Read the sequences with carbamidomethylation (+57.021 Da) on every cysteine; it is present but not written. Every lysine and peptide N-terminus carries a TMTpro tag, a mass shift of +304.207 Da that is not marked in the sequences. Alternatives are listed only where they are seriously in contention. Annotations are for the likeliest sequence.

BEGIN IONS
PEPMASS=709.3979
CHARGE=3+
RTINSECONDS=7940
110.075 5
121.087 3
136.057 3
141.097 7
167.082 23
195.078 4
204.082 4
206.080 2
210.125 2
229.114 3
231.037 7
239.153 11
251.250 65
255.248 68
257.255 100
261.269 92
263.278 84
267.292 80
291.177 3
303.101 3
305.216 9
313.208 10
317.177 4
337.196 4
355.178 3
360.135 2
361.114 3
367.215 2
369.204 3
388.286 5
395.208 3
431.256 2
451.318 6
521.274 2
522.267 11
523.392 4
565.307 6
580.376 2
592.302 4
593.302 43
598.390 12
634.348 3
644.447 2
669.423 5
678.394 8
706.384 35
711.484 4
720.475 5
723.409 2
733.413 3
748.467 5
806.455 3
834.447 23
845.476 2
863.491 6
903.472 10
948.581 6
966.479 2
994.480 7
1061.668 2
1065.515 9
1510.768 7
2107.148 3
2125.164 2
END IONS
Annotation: y1+ +K at 451.32 | y2+ +F at 598.39 | y3+ +A at 669.42 | y6+ +LS[Dehydrated]P at 948.58 | y7+ +I at 1061.67 | b2+ +GC at 522.27 | b3+ +A at 593.30 | b4+ +L at 706.38 | b5+ +Q at 834.45 | b6+ +C at 994.48 | b7+ +A at 1065.52 | y2-H2O+ at 580.38 | y4-H2O+ at 748.47 | b12-H2O+ at 1510.77 | a3+ at 565.31 | a4+ at 678.39 | a5+ at 806.46 | a6+ at 966.48 | intact tag at 305.22
Possible sequences:
* GCALQCAILS[Dehydrated]PAFK (prob. 0.80)
Observed mass: 2125.172 Da

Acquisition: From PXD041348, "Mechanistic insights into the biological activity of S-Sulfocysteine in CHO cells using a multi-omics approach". The sample was obtained from Cricetulus griseus. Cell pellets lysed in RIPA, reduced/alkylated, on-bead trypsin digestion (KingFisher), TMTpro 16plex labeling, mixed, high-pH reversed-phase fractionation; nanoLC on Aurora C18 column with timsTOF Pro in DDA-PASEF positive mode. Sample conditions: run type: fraction series; strain: CHO-K1 GS; material: cells; extract: tryptic peptides, high pH reversed-phase fraction; fraction: fraction 4. Digestion protease: trypsin. Tandem mass spectra were obtained on timsTOF Pro.